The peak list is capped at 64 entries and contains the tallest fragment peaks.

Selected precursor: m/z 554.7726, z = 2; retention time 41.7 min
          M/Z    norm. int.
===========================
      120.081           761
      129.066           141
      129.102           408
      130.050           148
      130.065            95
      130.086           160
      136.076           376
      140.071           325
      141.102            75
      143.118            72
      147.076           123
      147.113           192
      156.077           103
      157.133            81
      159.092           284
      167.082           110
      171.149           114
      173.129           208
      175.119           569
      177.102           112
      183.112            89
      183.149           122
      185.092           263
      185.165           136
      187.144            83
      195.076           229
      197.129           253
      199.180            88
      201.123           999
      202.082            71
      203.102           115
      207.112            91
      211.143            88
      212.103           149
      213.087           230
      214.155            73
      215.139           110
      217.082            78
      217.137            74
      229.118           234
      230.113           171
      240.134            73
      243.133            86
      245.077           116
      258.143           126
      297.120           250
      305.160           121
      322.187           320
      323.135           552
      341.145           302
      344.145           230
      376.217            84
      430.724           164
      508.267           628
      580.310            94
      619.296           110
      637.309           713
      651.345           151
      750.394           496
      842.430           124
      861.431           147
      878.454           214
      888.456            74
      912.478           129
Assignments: 175.119: y1 +R, 322.187: y2 +F, 508.267: y3 +W, 637.309: y4 +E, 750.394: y5 +I, 878.454: y6 +Q, 305.160: y2-NH3, 619.296: y4-H2O, 861.431: y6-NH3, 430.724: y6-H2O 2+, 213.087: b2-H2O, 341.145: b3-H2O, 203.102: a2, 120.081: imm(F), 159.092: imm(W)
Candidates: {"ETQIEWFR": "99%"}
Chemical formula: C51H73N13O15
Monoisotopic mass: 1107.5349 Da
Precursor error: -3.8 ppm
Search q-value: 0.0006
Source protein: Aconitate hydratase, mitochondrial (Aco2, Q99KI0)
Protein positions: 760-767
Organism: Mus musculus
Stretches of unproven order: E1-T2

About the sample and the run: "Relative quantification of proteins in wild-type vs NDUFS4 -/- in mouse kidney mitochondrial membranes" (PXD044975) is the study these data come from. Sample from Mus musculus. Conditions of this sample: material: kidney mitochondrial membranes; genotype: Ndufs4 knockout (-/-); health: Leigh syndrome model; time: age 4-5 weeks. Protease for the digest: trypsin. The instrument was Q Exactive HF, and the fragmentation method was HCD.